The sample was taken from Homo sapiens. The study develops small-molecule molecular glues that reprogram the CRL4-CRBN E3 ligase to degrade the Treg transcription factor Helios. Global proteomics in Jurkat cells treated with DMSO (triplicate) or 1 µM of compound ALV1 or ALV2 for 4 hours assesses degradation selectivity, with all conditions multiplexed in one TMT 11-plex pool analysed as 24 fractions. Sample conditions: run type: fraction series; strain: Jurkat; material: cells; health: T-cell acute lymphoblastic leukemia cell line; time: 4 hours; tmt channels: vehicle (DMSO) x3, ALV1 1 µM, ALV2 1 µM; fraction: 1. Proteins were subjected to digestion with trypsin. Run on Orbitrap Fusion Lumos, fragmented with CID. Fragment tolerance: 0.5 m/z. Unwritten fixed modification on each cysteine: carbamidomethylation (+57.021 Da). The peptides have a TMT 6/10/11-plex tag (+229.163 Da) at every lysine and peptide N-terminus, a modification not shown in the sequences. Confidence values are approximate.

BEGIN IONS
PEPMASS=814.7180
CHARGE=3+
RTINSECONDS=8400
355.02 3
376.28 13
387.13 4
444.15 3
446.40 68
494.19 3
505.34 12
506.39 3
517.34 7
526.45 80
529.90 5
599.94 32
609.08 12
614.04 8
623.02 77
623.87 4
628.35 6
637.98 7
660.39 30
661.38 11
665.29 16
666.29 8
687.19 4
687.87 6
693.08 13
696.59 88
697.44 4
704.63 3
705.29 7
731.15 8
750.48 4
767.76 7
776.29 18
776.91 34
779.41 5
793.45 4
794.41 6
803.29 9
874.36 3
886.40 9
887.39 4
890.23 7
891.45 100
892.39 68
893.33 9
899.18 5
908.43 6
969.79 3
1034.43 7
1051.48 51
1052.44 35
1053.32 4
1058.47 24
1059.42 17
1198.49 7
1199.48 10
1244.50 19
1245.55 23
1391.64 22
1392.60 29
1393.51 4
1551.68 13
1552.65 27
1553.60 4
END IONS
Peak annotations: {"y5": 891.45, "b10++": 696.59, "y6++": 526.45, "b9++": 623.02, "y5 M+1": 892.39, "y5++": 446.40, "y6": 1051.48, "y6 M+1": 1052.44, "y7++": 599.94, "b4": 660.39, "b8": 1058.47, "b10": 1391.64, "b9": 1244.50, "b11++ or y4-H2O": 776.29, "b8 M+1": 1059.42, "y3": 665.29, "y1": 376.28, "y8++": 693.08, "b11": 1551.68, "y2": 505.34, "b4 M+1": 661.38, "b6": 886.40, "y3 M+1": 666.29, "y7": 1198.49, "y4": 794.41, "b8++": 529.90, "b6 M+1": 887.39, "y9++": 750.48, "y2 M+1": 506.39, "y5-NH3": 874.36}
Suggested sequence: LTSEPEGDWFCPECEK
Match probability: 0.99
PTMs: only the fixed ones | Elemental formula: C101[13C]8H162N22[15N]2O35S2 | Calculated mass: 2441.1285 Da | Backbone bonds with an ion: 11 of 15 | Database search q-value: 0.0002 | Residues whose order the peaks leave open: L1-E4, P5-E6